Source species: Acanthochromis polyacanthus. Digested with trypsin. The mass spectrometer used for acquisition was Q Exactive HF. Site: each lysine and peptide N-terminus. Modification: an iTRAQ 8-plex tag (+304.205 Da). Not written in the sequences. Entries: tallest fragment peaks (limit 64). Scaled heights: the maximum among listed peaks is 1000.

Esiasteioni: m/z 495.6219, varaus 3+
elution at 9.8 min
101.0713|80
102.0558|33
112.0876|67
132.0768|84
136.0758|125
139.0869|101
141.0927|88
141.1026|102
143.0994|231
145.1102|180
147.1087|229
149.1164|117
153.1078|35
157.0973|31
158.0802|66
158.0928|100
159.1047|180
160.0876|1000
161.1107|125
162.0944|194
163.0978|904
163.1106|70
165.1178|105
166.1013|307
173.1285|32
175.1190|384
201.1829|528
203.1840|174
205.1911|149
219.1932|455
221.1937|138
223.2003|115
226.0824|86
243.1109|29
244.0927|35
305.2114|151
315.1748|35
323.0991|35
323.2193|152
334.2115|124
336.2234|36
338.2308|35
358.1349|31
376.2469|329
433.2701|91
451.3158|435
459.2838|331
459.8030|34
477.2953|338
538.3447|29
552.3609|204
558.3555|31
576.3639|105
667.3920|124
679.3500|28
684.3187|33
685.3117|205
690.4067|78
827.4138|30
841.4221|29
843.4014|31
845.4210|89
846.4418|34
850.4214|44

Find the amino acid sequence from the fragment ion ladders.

The precursor ion (m/z 495.6219, charge 3+) has a neutral mass of 1483.844 Da.

We read the y series from the C-terminus, starting from water plus a proton (19.018):
y1 451.3158: +432.2980 = K(+304.21)
y2 552.3609: +101.0451 = T
y3 667.3920: +115.0311 = D
End of the y ladder to MH+: 817.46 = a stretch that the mass alone does not identify

With a proton (1.007) as the starting point, the b ladder from the N-terminus reads:
b1 376.2469: +375.2396 = A with the terminal +304.21
b2 477.2953: +101.0484 = T
b3 576.3639: +99.0686 = V
b4 690.4067: +114.0428 = N

Across the two ladders, b 690.4067 to the complement of y 667.3920: 128.06 = Q

The matching peptide is ATVNQDTK; 1483.846 Da is its calculated mass.

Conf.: 99%
Annotation:
101.0713  imm(Q)
305.2114  cleaved tag
376.2469  b1
451.3158  y1
459.2838  b2-H2O
477.2953  b2
552.3609  y2
558.3555  b3-H2O
576.3639  b3
667.3920  y3
690.4067  b4